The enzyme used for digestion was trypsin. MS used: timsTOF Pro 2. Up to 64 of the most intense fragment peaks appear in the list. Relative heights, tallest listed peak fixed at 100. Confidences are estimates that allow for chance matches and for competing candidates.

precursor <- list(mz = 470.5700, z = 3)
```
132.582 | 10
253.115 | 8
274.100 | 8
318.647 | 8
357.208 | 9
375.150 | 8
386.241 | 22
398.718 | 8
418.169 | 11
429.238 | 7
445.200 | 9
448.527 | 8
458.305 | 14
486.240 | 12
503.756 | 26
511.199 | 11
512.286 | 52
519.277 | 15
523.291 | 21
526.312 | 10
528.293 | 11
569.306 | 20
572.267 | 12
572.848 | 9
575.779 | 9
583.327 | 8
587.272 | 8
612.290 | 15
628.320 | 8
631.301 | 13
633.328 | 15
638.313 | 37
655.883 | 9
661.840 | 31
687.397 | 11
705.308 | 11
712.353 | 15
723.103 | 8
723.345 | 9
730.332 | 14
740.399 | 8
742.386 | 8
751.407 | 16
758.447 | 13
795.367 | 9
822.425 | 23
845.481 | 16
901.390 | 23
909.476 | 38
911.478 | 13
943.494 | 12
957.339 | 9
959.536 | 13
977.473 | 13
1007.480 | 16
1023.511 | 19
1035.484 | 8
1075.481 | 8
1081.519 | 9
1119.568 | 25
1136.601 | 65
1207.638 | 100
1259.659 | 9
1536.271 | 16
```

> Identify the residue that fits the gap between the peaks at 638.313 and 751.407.
The step is 113.094; leucine or isoleucine (L/I) has residue mass 113.084 and matches it.

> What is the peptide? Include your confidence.
#1 SDALNSAIDKM(ox)TK	99%

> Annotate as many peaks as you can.
  523.291 y4+
  638.313 y5+ +D
  751.407 y6+ +I
  822.425 y7+ +A
  909.476 y8+ +S
  1023.511 y9+ +N
  1136.601 y10+ +L
  1207.638 y11+ +A
  661.840 y12++ +D
  274.100 b3+ +SDA
  758.447 y7-CH4SO+
  503.756 y9-NH3++
  1119.568 y10-NH3+

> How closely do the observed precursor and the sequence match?
We calculate m/z 470.5695, so the error is +1.0 ppm.

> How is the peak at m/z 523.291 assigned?
m/z 523.291 is labelled y4+, which refers to the last 4 residues (KMTK), charge 1+.